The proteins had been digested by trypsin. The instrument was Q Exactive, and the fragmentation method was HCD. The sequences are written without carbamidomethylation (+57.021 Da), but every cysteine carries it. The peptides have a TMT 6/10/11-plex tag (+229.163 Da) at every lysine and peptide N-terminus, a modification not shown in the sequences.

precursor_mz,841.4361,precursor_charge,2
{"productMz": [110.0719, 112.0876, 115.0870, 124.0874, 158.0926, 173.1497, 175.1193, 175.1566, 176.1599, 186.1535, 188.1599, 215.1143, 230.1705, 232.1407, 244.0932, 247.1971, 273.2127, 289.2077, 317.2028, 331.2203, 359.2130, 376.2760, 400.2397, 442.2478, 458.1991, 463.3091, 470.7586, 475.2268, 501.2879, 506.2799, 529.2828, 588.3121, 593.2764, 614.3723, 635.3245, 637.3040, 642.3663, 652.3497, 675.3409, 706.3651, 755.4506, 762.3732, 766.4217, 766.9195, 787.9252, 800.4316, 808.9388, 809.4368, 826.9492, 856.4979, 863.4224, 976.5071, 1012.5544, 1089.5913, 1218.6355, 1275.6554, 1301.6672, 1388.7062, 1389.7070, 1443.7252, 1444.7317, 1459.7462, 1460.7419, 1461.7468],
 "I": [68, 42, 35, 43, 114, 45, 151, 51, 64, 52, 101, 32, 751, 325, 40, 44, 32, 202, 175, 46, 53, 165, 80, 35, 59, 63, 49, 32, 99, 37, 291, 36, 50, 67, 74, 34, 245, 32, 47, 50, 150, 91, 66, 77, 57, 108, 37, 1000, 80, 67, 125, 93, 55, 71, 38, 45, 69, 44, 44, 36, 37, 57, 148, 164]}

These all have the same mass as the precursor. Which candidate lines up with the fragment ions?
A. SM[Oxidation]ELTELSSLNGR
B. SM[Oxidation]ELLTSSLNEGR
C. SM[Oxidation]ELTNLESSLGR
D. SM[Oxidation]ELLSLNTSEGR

SM[Oxidation]ELLTSSLNEGR (B).

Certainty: 99%
Peak annotations: imm. R-NH3 = 112.0876; y1-NH3 = 158.0926; y1 = 175.1193; y2-NH3 = 215.1143; intact tag = 230.1705; y2 = 232.1407; a1 = 289.2077; b1 = 317.2028; b2-CH4SO = 400.2397; y4-NH3 = 458.1991; y4 = 475.2268; b3-CH4SO = 529.2828; y5 = 588.3121; b3 = 593.2764; b4-CH4SO = 642.3663; y6 = 675.3409; b4 = 706.3651; b5-CH4SO = 755.4506; y7 = 762.3732; precursor-CH4SO++ = 809.4368; b6-CH4SO = 856.4979; y8 = 863.4224; y9 = 976.5071; y10 = 1089.5913; y11 = 1218.6355; y12-CH4SO = 1301.6672